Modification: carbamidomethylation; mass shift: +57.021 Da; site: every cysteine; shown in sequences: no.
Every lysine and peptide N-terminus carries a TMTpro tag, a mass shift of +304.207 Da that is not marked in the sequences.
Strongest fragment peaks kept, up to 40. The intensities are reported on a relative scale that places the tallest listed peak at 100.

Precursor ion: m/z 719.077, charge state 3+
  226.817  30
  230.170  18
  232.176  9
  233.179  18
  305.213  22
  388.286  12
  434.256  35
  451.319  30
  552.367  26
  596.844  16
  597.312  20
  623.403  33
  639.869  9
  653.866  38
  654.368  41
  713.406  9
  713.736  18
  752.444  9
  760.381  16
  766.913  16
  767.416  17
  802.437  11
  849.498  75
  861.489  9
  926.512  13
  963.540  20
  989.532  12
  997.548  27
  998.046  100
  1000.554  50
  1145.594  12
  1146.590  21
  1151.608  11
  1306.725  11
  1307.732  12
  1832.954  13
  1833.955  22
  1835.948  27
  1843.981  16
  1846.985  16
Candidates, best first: {"EYYKNPEATK": 0.99}
Mods: only the fixed ones | Molecular formula: C80[13C]21H158N16[15N]6O28 | Monoisotopic mass: 2154.2143 Da | Intensity explained: 53% | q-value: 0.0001 | Protein: Long-chain fatty-acid-CoA ligase (Bd3149, Q6MIK6) | Stretches of unproven order: none
Fragment ions: 849.50 y5, 654.37 b5++ iso1, 653.87 b5++, 434.26 b1, 623.40 y3, 451.32 y1, 552.37 y2, 305.21 tag ion, 597.31 b2, 963.54 y6, 713.74 precursor-NH3+++ iso1, 767.42 b7++ iso1, 760.38 b3, 596.84 b4++, 766.91 b7++, 1307.73 b5 iso1, 802.44 b8++, 1306.73 b5, 752.44 y4, 713.41 precursor-NH3+++, 861.49 y9++

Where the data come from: Organism of origin: Bdellovibrio bacteriovorus HD100. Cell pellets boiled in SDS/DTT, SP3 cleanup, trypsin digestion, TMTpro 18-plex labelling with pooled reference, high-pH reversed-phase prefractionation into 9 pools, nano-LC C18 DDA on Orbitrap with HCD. The sample: strain: HD100 and K-12 MG1655; material: cell pellet; genotype: wild type; medium: Ca/HEPES buffer. The peptides come from proteins digested with trypsin. The spectra were recorded on Orbitrap Fusion Lumos.